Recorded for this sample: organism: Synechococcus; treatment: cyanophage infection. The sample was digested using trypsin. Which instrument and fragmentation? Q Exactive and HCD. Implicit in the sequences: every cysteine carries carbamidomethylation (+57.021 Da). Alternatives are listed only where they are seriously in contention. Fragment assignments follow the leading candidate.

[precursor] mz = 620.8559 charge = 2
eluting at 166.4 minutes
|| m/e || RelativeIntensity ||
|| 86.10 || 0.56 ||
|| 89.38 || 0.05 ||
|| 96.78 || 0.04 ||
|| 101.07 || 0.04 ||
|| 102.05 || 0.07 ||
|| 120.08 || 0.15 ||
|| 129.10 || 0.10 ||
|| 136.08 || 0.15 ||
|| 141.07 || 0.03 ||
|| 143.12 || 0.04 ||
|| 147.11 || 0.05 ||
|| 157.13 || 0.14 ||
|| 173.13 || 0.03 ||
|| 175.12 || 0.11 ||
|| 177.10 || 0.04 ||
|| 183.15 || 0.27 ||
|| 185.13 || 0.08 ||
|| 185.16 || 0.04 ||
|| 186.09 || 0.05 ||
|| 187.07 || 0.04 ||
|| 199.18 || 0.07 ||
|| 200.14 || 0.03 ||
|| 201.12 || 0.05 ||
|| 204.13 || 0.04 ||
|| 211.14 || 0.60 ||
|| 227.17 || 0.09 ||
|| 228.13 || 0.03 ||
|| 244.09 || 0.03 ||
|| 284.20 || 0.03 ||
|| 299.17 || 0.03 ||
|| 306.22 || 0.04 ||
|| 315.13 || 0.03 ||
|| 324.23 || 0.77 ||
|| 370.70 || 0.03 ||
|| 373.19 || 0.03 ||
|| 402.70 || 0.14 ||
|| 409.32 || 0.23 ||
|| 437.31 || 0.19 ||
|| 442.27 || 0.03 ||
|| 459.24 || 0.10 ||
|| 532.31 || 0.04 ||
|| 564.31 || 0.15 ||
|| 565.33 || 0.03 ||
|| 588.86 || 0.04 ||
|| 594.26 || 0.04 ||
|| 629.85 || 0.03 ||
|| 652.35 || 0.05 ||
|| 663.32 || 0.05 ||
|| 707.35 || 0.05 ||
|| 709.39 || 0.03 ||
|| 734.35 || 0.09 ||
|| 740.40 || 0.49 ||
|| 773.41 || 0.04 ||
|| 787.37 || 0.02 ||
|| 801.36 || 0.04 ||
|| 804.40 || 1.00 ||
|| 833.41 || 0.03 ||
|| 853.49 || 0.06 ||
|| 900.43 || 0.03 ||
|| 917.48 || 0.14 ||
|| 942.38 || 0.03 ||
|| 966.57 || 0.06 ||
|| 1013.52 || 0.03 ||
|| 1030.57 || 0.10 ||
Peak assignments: imm. L/I (86.10); y1 (175.12); a2 (183.15); int. LL-CO (199.18); int. LN-CO (200.14); b2 (211.14); int. LL (227.17); int. LN (228.13); b3-H2O (306.22); b3 (324.23); y7-CH4SO²⁺ (370.70); y7²⁺ (402.70); a4 (409.32); b4 (437.31); y8²⁺ (459.24); y10-CH4SO²⁺ (532.31); y10²⁺ (564.31); prec-CH4SO²⁺ (588.86); y5 (594.26); y6 (707.35); y7-CH4SO (740.40); y7-NH3 (787.37); y7 (804.40); y8-CH4SO (853.49); y8 (917.48); y9-CH4SO (966.57); y9 (1030.57)
Likeliest peptide: LPLLPLNSAM[Oxidation]R - confident, 99%
Modified residues: oxidation on M10; Calculated monoisotopic mass: 1239.7009 Da; Precursor neutral mass: 1239.697 Da